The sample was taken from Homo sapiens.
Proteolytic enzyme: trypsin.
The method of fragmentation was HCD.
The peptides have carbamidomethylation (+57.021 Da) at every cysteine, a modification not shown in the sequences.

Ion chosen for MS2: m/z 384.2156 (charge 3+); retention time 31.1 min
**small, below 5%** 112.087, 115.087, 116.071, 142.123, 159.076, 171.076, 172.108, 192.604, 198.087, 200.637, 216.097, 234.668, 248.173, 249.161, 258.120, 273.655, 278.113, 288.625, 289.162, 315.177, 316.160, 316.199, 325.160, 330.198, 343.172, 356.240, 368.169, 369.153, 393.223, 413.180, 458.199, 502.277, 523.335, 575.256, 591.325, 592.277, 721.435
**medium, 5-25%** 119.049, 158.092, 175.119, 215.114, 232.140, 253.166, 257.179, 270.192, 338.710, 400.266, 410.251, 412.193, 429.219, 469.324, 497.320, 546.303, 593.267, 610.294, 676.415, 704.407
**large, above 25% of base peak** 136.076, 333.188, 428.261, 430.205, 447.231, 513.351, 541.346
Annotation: 112.087 is imm(R-17); 136.076 is imm(Y); 158.092 is y1-17; 159.076 is GT internal; 175.119 is y1; 198.087 is NT-18 internal; 215.114 is y2-17; 216.097 is NT internal; 232.140 is y2; 253.166 is b2-17; 270.192 is b2; 278.113 is YN internal; 315.177 is y3-18; 316.160 is y3-17; 333.188 is y3; 400.266 is a4; 410.251 is b4-18; 428.261 is b4; 429.219 is y4-18; 430.205 is y4-17; 447.231 is y4; 513.351 is a5; 523.335 is b5-18; 541.346 is b5; 593.267 is y5-17; 610.294 is y5; 676.415 is a6; 704.407 is b6
Proposed peptide: LRGTLYNTGR - 0.99
Mass error: -0.4 ppm; Protein: Carbonic anhydrase-related protein 11 (CA11, O75493); Location: 96-105; Species: Homo sapiens; Residues the ladder does not order: L1-R2, G3-T4